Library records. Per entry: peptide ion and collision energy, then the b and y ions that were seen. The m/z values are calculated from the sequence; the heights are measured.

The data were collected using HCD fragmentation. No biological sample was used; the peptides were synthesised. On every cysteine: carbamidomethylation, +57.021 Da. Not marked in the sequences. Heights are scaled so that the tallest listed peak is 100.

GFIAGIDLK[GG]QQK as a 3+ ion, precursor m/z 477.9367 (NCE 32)
- 873.479[100] (y6)
- 645.368[52] (y4)
- 205.097[42] (b2)
- 758.452[34] (y5)
- 1043.584[31] (y8)
- 147.113[20] (y1)
- 318.181[19] (b3)
- 403.230[19] (y3)
- 557.814[15] (y9++)
- 1114.621[13] (y9)
- 493.785[11] (y7++)
- 522.296[11] (y8++)
- 437.243[10] (y6++)
- 275.171[9] (y2)
- 986.563[7] (y7)
- 379.730[4] (y5++)
- 614.356[4] (y10++)
- 446.240[3] (b5)
- 323.188[2] (y4++)

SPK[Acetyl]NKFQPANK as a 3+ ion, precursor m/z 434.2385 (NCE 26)
- 429.246[100] (y4)
- 558.812[63] (y9++)
- 607.338[37] (y10++)
- 473.759[21] (y8++)
- 261.156[14] (y2)
- 355.198[14] (b3)
- 147.113[11] (y1)
- 185.092[11] (b2)
- 704.373[11] (y6)
- 215.126[9] (y4++)
- 436.735[9] (b7++)
- 469.241[9] (b4)
- 597.336[9] (b5)
- 557.304[7] (y5)
- 872.462[7] (b7)
- 332.193[5] (y3)
- 372.706[5] (b6++)
- 520.780[5] (b9++)
- 744.404[5] (b6)
- 416.737[4] (y7++)
- 485.261[4] (b8++)

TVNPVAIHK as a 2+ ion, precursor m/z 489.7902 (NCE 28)
- 778.457[100] (y7)
- 664.414[91] (y6)
- 201.123[70] (b2)
- 389.732[54] (y7++)
- 284.172[22] (y2)
- 332.711[22] (y6++)
- 315.166[21] (b3)
- 468.293[15] (y4)
- 567.361[9] (y5)
- 397.256[8] (y3)
- 147.113[5] (y1)
- 439.266[3] (y8++)

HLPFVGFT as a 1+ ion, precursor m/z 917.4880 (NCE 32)
- 667.345[100] (y6)
- 251.150[91] (b2)
- 423.224[20] (y4)
- 594.340[14] (b5)
- 780.429[11] (y7)
- 495.271[9] (b4)
- 798.430[8] (b7)
- 651.361[7] (b6)
- 570.292[6] (y5)
- 267.134[5] (y2)

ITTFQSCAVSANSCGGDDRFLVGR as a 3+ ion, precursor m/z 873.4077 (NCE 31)
- 1014.455[100] (y19++)
- 805.871[51] (y15++)
- 855.405[41] (y16++)
- 890.923[41] (y17++)
- 1078.484[39] (y20++)
- 970.939[32] (y18++)
- 1202.542[25] (y22++)
- 1152.018[19] (y21++)
- 862.489[15] (y7)
- 175.119[14] (y1)
- 215.139[14] (b2)
- 762.355[14] (y14++)
- 747.462[12] (y6)
- 431.748[11] (y7++)
- 232.140[8] (y2)
- 463.255[8] (b4)
- 591.361[7] (y5)
- 374.235[5] (y6++)
- 1091.559[5] (y10)
- 1194.041[5] (b22++)
- 1253.066[5] (y23++)
- 678.346[4] (b6)

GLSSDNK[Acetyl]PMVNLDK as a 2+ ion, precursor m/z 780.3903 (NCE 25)
- 816.428[100] (y7)
- 489.267[26] (y4)
- 695.338[19] (y12++)
- 744.352[14] (b7)
- 986.534[14] (y8)
- 1100.577[12] (y9)
- 574.247[10] (b6)
- 1215.604[10] (y10)
- 171.113[7] (b2)
- 262.140[7] (y2)
- 651.822[7] (y11++)
- 1302.636[7] (y11)
- 1389.668[7] (y12)
- 375.224[6] (y3)
- 588.335[6] (y5)
- 1071.514[6] (b10)
- 258.145[4] (b3)
- 147.113[3] (y1)
- 460.204[3] (b5)
- 550.792[3] (y9++)
- 608.306[3] (y10++)
- 1298.641[3] (b12)
- 719.376[2] (y6)
- 1185.557[2] (b11)
- 972.445[1] (b9)